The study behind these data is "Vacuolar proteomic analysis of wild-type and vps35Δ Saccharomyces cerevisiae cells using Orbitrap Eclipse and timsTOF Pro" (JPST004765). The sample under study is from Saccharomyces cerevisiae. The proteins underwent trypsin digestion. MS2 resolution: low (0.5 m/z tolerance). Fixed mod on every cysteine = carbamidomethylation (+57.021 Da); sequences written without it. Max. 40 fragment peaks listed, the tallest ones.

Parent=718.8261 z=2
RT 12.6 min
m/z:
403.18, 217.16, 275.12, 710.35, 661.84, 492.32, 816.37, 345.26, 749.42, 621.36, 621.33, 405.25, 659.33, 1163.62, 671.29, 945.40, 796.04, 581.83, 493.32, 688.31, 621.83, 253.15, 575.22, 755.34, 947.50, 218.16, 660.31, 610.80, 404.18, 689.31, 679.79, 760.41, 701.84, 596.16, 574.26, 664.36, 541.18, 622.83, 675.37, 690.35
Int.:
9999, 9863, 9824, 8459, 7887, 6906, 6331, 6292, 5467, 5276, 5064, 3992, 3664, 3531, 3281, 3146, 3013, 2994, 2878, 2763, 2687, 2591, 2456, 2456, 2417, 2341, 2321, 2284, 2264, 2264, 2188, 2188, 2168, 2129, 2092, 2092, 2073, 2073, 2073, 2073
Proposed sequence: NCQGDLQEFKPT, probability 99%
PTMs: only the fixed ones
Formula: C60H93N17O22S
Calculated mass: 1435.6402 Da
Precursor mass error: -1.8 ppm
Bond coverage: 10 of 11
Cleavage: one end was not made by the enzyme
Residues whose order the peaks leave open: G4-D5
Ion assignments: y2 = 217.16, b2 = 275.12, y3 = 345.26, b3 = 403.18, b3 iso1 = 404.18, y4 = 492.32, y4 iso1 = 493.32, b5 = 575.22, y10^2 = 581.83, b10^2 = 610.80, y5 = 621.36, b11^2 = 659.33, y11^2 = 661.84, b6-NH3 = 671.29, b6 = 688.31, y6 = 749.42, b7 = 816.37, b8 = 945.40